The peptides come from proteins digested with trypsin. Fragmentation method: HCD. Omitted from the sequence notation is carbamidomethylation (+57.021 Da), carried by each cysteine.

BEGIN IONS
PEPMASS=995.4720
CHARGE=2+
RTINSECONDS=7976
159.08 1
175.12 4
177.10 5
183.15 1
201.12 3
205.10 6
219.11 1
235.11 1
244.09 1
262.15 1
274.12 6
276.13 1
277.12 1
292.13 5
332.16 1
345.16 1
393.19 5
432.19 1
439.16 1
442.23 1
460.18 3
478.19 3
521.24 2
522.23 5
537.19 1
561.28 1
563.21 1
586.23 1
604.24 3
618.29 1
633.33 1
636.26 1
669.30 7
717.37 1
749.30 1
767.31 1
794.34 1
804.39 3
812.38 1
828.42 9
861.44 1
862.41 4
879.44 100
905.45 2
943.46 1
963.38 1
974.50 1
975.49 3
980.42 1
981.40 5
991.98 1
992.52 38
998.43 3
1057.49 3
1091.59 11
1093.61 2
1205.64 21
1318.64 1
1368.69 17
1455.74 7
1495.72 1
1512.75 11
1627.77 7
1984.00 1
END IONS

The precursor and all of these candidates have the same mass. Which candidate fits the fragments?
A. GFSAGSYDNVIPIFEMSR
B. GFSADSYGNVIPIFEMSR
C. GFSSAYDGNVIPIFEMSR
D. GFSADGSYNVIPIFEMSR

Answer: D (GFSADGSYNVIPIFEMSR). How many b and y ions match? 13 for A, 15 for B, 12 for C and 17 for D.

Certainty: almost certain, 99%
Ion assignments: 879.44 is y(7) | 992.52 is y(8) | 1205.64 is y(10) | 1368.69 is y(11) | 1512.75 is y(13) | 1091.59 is y(9) | 1455.74 is y(12) | 1627.77 is y(14) | 669.30 is y(5) | 205.10 is b(2) | 177.10 is a(2) | 393.19 is y(3) | 292.13 is b(3) | 981.40 is b(10)-NH3 | 522.23 is y(4) | 862.41 is y(7)-NH3 | 175.12 is y(1) | 604.24 is b(7)-H2O | 998.43 is b(10) | 975.49 is y(8)-NH3 | 478.19 is b(5) | 460.18 is b(5)-H2O | 262.15 is y(2) | 345.16 is b(4)-H2O | 159.08 is int SA | 861.44 is y(7)-H2O | 618.29 is int PIFEM | 277.12 is int FE | 244.09 is int ADG | 1495.72 is y(13)-NH3 | 235.11 is int FS